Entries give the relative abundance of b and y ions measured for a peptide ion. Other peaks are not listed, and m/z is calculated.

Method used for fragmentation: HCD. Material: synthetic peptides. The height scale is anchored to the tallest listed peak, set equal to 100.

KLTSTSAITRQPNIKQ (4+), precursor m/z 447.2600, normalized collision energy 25
BEGIN PEAKS
(802.467,1%) (b8)
(689.383,26%) (b7)
(628.359,23%) (y11++)
(618.346,15%) (b6)
(599.351,3%) (y5)
(594.341,2%) (b11++)
(584.844,42%) (y10++)
(549.325,82%) (y9++)
(531.314,11%) (b5)
(502.298,1%) (y4)
(492.783,100%) (y8++)
(452.925,1%) (y12+++)
(442.259,12%) (y7++)
(430.266,4%) (b4)
(419.242,3%) (y11+++)
(390.231,2%) (y10+++)
(388.255,1%) (y3)
(366.552,14%) (y9+++)
(345.195,2%) (b7++)
(343.234,2%) (b3)
(328.858,1%) (y8+++)
(300.179,4%) (y5++)
(275.171,6%) (y2)
(242.186,3%) (b2)
(147.076,13%) (y1)
END PEAKS

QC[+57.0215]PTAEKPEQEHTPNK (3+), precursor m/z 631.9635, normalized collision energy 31
BEGIN PEAKS
(1079.512,37%) (y9)
(883.412,3%) (y15++)
(853.416,3%) (y7)
(803.397,100%) (y14++)
(754.871,15%) (y13++)
(704.347,13%) (y12++)
(668.828,4%) (y11++)
(604.307,5%) (y10++)
(596.315,4%) (y5)
(540.259,19%) (y9++)
(459.256,7%) (y4)
(358.208,28%) (y3)
(289.096,31%) (b2)
(147.113,2%) (y1)
END PEAKS

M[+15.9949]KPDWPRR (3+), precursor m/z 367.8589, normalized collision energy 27
BEGIN PEAKS
(826.432,1%) (y6)
(729.379,2%) (y5)
(614.352,3%) (y4)
(488.217,6%) (b4)
(477.767,7%) (y7++)
(428.273,4%) (y3)
(413.720,100%) (y6++)
(365.193,3%) (y5++)
(331.220,1%) (y2)
(307.680,79%) (y4++)
(276.138,5%) (b2)
(214.640,2%) (y3++)
(175.119,7%) (y1)
END PEAKS

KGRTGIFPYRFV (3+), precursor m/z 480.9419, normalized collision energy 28
BEGIN PEAKS
(828.440,7%) (y6)
(760.446,10%) (b7)
(681.372,100%) (y5)
(662.370,1%) (b11++)
(656.862,24%) (y11++)
(628.351,1%) (y10++)
(613.378,14%) (b6)
(588.835,1%) (b10++)
(584.319,14%) (y4)
(510.785,1%) (b9++)
(500.294,2%) (b5)
(429.253,3%) (b8++)
(421.256,3%) (y3)
(414.724,19%) (y6++)
(380.727,53%) (b7++)
(341.190,62%) (y5++)
(307.193,10%) (b6++)
(292.663,1%) (y4++)
(265.155,1%) (y2)
(250.651,1%) (b5++)
(118.086,1%) (y1)
END PEAKS

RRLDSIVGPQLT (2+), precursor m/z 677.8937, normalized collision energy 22
BEGIN PEAKS
(897.526,9%) (b8)
(840.505,12%) (b7)
(814.467,61%) (y8)
(741.437,8%) (b6)
(618.365,79%) (b11++)
(614.351,17%) (y6)
(561.823,25%) (b10++)
(541.320,100%) (b4)
(515.282,26%) (y5)
(458.261,13%) (y4)
(313.210,9%) (b2)
(120.066,4%) (y1)
END PEAKS

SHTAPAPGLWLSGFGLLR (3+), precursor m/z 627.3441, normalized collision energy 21
BEGIN PEAKS
(1048.594,15%) (y9)
(1018.510,23%) (b10)
(862.515,40%) (y8)
(853.457,2%) (b17++)
(832.431,53%) (b9)
(796.915,3%) (b16++)
(749.430,100%) (y7)
(742.425,2%) (y14++)
(740.373,3%) (b15++)
(719.347,17%) (b8)
(711.862,4%) (b14++)
(662.398,46%) (y6)
(658.380,8%) (y12++)
(638.328,4%) (b13++)
(609.817,26%) (b12++)
(605.377,15%) (y5)
(566.301,42%) (b11++)
(565.273,17%) (b6)
(524.801,17%) (y9++)
(509.759,61%) (b10++)
(458.309,13%) (y4)
(431.761,10%) (y8++)
(416.719,19%) (b9++)
(401.287,3%) (y3)
(397.183,4%) (b4)
(375.219,3%) (y7++)
(360.177,6%) (b8++)
(326.146,2%) (b3)
(288.203,3%) (y2)
(225.098,4%) (b2)
(175.119,3%) (y1)
END PEAKS